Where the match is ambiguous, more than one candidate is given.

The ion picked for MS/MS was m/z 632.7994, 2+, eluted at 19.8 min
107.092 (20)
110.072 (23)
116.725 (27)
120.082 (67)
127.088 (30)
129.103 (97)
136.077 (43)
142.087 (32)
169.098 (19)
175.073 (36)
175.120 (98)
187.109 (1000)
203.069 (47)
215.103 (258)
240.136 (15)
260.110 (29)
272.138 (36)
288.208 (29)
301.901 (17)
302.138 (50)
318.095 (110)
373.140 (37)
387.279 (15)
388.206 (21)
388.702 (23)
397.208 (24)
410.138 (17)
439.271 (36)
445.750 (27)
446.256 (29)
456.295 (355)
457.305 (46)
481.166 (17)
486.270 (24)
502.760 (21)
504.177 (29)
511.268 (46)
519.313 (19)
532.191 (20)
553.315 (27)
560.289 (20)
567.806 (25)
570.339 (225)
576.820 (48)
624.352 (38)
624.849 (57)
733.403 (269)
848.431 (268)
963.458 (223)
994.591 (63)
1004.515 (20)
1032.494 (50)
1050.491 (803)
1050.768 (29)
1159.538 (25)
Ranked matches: {"DVSDDYNPAIR": "confident"}
Calculated mass: 1263.5731 Da
Error: +8.8 ppm
Explained intensity: 77%
Bond coverage: 8 of 10
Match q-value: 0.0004
From protein: Uncharacterized protein (SAMN02745219_01085, A0A1M6E0V1)
Termini: one end was not made by the enzyme
Interpreted peaks:
136.077 Imm-Y
169.098 internal PA
175.073 internal SD-CO
175.120 y1
187.109 a2
203.069 internal SD
215.103 b2
288.208 y2
302.138 b3
318.095 internal SDD
439.271 y4-NH3
456.295 y4
532.191 b5
553.315 y5-NH3
570.339 y5
733.403 y6
848.431 y7
963.458 y8
1050.491 y9

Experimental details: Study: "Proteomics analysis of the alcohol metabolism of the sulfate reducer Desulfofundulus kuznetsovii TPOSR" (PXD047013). Species of origin: Desulfofundulus sp. TPOSR. Sample details: strain: TPOSR (DSM 110707); genome: GCF_011393055.1; material: cells; time: mid-exponential phase. The protein sample was treated with trypsin for digestion. Data were collected with HCD fragmentation on Orbitrap Exploris 480.